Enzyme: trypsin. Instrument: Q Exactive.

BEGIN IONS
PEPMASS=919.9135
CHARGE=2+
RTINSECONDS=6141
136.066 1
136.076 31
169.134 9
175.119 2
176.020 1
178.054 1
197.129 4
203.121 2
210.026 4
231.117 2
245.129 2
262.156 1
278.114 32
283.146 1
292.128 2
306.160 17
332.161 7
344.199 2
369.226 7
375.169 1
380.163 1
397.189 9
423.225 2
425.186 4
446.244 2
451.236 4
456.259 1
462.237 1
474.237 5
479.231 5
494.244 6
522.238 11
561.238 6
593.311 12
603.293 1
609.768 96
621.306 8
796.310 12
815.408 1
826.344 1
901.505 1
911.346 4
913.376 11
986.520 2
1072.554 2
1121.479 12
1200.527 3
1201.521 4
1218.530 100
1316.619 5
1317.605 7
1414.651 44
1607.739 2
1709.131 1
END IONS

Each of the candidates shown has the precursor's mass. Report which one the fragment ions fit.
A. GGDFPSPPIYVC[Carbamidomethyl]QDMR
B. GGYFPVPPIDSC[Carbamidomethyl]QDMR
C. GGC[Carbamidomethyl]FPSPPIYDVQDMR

Answer: B, GGYFPVPPIDSC[Carbamidomethyl]QDMR. Matched b and y ions stand at 3 for A, 15 for B and 2 for C.

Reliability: confident
Annotation:
  175.12 y1
  306.16 y2
  796.31 y6
  911.35 y7
  1121.48 y9
  561.24 y9++
  1218.53 y10
  609.77 y10++
  1317.61 y11
  1414.65 y12
  278.11 b3
  425.19 b4
  522.24 b5
  621.31 b6
  815.41 b8
  1200.53 y10-H2O
  603.29 b6-H2O
  397.19 a4
  494.24 a5
  593.31 a6
  169.13 int PV-CO
  197.13 int PV
  245.13 int FP
  344.20 int FPV
  423.23 int PPID
  136.08 immonium Y
  1201.52 y10-H2O isotope